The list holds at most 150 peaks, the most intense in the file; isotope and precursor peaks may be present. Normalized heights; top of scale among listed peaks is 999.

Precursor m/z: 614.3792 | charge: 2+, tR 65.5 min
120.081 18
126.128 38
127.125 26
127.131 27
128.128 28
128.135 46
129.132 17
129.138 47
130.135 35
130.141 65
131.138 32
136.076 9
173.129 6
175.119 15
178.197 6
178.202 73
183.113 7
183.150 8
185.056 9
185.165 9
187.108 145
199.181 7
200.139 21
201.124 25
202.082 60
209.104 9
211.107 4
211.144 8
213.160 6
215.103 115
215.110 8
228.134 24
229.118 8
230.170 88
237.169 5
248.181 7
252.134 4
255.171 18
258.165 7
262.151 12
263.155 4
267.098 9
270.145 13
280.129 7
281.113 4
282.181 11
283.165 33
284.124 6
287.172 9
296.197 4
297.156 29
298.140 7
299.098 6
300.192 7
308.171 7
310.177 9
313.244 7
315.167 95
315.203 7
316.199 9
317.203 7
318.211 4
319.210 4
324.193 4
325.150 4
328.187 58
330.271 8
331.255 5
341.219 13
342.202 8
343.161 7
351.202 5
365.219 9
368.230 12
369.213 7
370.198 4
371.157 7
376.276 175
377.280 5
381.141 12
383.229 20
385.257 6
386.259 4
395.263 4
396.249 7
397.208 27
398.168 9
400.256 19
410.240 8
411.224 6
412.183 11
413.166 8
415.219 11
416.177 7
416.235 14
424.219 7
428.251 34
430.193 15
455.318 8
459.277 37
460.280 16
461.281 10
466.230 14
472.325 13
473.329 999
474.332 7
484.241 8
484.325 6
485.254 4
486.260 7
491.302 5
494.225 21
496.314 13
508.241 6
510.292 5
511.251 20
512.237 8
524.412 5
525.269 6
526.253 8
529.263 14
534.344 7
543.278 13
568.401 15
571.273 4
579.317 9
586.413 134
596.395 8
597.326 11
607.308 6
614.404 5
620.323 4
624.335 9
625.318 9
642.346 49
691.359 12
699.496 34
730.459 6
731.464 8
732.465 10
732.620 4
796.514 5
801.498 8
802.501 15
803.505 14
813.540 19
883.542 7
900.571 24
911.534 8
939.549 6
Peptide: DVLSNLIPK(tmt)
Posterior probability: 99%
Other contenders: n/a
Precursor mass error: +0.1 ppm | Explained intensity: 74% | Backbone bonds with an ion: 7 of 8 | Order taken from the database: D1-V2
Annotated peaks: 126.128 reporter ion, 127.125 reporter ion, 127.131 reporter ion, 128.128 reporter ion, 128.135 reporter ion, 129.132 reporter ion, 129.138 reporter ion, 130.135 reporter ion, 130.141 reporter ion, 131.138 reporter ion, 173.129 int. LS-CO, 183.113 int. LS-H2O, 183.150 int. IP-CO, 185.165 int. VL-CO, 187.108 a2, 200.139 int. NL-CO, 201.124 int. LS, 202.082 int. SN, 211.144 int. IP, 213.160 int. VL, 215.103 b2, 228.134 int. NL, 230.170 tag ion, 297.156 int. LSN-H2O, 300.192 a3, 310.177 b3-H2O, 315.167 int. LSN, 328.187 b3, 341.219 int. NLI, 376.276 y1, 377.280 y1 M+1, 397.208 b4-H2O, 415.219 b4, 428.251 int. LSNL, 455.318 y2-H2O, 473.329 y2, 474.332 y2 M+1, 511.251 b5-H2O, 512.237 b5-NH3, 529.263 b5, 568.401 y3-H2O, 586.413 y3, 624.335 b6-H2O, 625.318 b6-NH3, 642.346 b6, 699.496 y4, 796.514 y5-NH3, 813.540 y5, 883.542 y6-NH3, 900.571 y6

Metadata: Source organism: Mus musculus. Experimental condition: run type: fraction series; material: liver; genotype: Hlcs floxed; time: 24 h fasted; tmt mix: eGFP-injected control and iCre-injected Hlcs liver knockout; fraction: 5. Digestion was done with trypsin. How were the spectra acquired? On Orbitrap Fusion Lumos, using HCD.